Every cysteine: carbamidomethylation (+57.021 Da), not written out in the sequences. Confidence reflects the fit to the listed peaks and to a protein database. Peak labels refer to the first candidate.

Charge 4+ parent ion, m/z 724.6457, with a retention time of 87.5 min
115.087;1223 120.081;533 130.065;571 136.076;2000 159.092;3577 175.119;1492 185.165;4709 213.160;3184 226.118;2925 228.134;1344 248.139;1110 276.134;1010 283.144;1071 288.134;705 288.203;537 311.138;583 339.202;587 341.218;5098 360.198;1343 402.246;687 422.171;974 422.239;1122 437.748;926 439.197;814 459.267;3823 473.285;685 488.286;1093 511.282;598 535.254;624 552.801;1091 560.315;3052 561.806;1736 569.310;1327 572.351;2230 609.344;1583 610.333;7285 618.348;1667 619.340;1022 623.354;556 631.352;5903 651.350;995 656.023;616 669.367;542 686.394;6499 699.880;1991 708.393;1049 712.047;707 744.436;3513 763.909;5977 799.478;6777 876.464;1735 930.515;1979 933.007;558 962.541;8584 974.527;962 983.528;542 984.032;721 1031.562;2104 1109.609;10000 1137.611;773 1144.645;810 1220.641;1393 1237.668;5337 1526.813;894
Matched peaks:
mz,ion
175.119,y1 +R
360.198,y3 +AN
473.285,y4 +I
560.315,y5 +S
631.352,y6 +A
744.436,y7 +L
930.515,y8 +W
1031.562,y9 +T
1144.645,y10 +I
213.160,b2 +LV
437.748,b8(2+)
511.282,b9(2+) +F
561.806,b10(2+) +T
618.348,b11(2+) +I
699.880,b12(2+) +Y
1526.813,b13 +Q
763.909,b13(2+)
876.464,b15(2+) +PQ
933.007,b16(2+) +I
983.528,b17(2+) +T
656.023,b17(3+)
623.354,b6-17
552.801,b10-18(2+)
609.344,b11-18(2+)
974.527,b17-18(2+)
185.165,a2
226.118,int QP
288.134,int TW
339.202,int PQI
120.081,immonium F
136.076,immonium Y
159.092,immonium W
984.032,b17(2+) M+1
Interpretation: LVRPSSPHFTIYQPQITWLASIANR
Confidence in the match: secure
Chemical formula: C134H207N37O35
Monoisotopic mass: 2894.5555 Da
Precursor mass error: -0.6 ppm
Cleavages seen: 16 of 24
Taxon: Phaffia rhodozyma
Further peaks fit a co-eluting peptide: IVQFYLNLGNIR [z=2] - y2 288.203, b3 341.218, y3 402.246, y4 459.267, b4 488.286, y5 572.351, b5 651.350, y6 686.394, y7 799.478, y8 962.541, y9 1109.609, y10 1237.668

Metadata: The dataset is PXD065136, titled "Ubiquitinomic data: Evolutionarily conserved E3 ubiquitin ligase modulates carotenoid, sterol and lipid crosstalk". The sample comes from Phaffia rhodozyma. Recorded for this sample: strain: CBS 6938; material: cells; time: 12 h culture; extract: K-ε-GG ubiquitin remnant peptide enrichment. Proteins were cut into peptides with trypsin. Note that the data were acquired on Q Exactive HF-X with HCD fragmentation.